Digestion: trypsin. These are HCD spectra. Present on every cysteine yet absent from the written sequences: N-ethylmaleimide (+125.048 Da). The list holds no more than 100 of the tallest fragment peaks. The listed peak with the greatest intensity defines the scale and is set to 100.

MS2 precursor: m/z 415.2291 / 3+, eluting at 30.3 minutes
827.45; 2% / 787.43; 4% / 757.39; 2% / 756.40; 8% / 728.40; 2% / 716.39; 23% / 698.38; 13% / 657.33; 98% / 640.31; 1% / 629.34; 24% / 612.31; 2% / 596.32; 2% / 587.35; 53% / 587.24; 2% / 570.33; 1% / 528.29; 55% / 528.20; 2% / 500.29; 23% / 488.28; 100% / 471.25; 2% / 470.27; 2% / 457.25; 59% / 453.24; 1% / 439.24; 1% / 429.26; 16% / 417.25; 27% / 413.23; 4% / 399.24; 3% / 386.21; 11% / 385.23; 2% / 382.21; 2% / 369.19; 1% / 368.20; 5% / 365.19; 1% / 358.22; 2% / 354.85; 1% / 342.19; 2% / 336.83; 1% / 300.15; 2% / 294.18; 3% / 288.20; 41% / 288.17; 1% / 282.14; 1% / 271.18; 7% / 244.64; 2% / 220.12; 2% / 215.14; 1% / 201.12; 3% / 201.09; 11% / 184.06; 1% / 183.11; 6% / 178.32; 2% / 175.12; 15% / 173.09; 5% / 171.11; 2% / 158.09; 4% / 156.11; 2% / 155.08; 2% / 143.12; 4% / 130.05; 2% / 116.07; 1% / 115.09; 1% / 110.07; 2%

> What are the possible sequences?
RAGTAAEVAELR
Estimated probability: 0.99

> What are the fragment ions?
175.12 → y1
288.20 → y2
417.25 → y3
488.28 → y4
244.64 → y4++
587.35 → y5
294.18 → y5++
716.39 → y6
787.43 → y7
386.21 → b4
457.25 → b5
528.29 → b6
657.33 → b7
756.40 → b8
158.09 → y1-NH3
271.18 → y2-NH3
399.24 → y3-H2O
470.27 → y4-H2O
471.25 → y4-NH3
570.33 → y5-NH3
698.38 → y6-H2O
368.20 → b4-H2O
369.19 → b4-NH3
439.24 → b5-H2O
220.12 → b5-H2O++
640.31 → b7-NH3
358.22 → a4
429.26 → a5
500.29 → a6
629.34 → a7
728.40 → a8
143.12 → internal VA-CO
155.08 → internal TA-H2O
171.11 → internal VA
173.09 → internal TA
201.09 → internal AE
282.14 → internal AEV-H2O
300.15 → internal AEV

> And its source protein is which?
RHTO0S16e02608g1_1 (RHTO0S_16e02608g, A0A061BM81, Rhodotorula toruloides), residues 139 to 150 (not unique: other genes encoding it, 2).